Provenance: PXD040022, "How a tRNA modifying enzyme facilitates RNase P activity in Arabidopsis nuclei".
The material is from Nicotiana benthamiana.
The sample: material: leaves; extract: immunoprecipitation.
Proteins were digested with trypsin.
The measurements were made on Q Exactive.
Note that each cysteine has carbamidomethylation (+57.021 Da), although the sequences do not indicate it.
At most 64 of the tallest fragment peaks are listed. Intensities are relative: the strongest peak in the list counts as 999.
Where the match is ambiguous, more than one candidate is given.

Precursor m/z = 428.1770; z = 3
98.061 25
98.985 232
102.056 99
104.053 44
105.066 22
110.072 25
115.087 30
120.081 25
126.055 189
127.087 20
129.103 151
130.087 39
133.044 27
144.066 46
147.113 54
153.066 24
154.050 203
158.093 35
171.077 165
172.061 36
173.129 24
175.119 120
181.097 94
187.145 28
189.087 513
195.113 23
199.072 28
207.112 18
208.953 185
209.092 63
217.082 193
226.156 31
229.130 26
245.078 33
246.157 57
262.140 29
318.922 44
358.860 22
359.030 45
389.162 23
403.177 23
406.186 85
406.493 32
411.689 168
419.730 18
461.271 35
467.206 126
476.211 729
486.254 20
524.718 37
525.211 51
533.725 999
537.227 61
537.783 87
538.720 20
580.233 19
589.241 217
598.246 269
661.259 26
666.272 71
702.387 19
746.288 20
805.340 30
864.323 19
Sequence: SEDEREMCAR
Probability: 99%
Alternatives: none found
Molecular formula: C47H79N17O21S2 | Error: +1.1 ppm | Matched intensity: 65% | Bond coverage: 9 of 9
Peak labels:
102.056,Imm-E
104.053,Imm-M
133.044,Imm-C(cam)
158.093,y1-NH3
175.119,y1
189.087,a2
199.072,b2-H2O
217.082,b2
229.130,y2-NH3
245.078,int(ED)
246.157,y2
389.162,y3-NH3
403.177,y6-NH3 2+
406.186,y3
411.689,y6 2+
467.206,y7-H2O 2+
476.211,y7 2+
524.718,y8-H2O 2+
525.211,y8-NH3 2+
533.725,y8 2+
537.227,y4
589.241,y9-H2O 2+
598.246,y9 2+
666.272,y5
746.288,b6
805.340,y6-NH3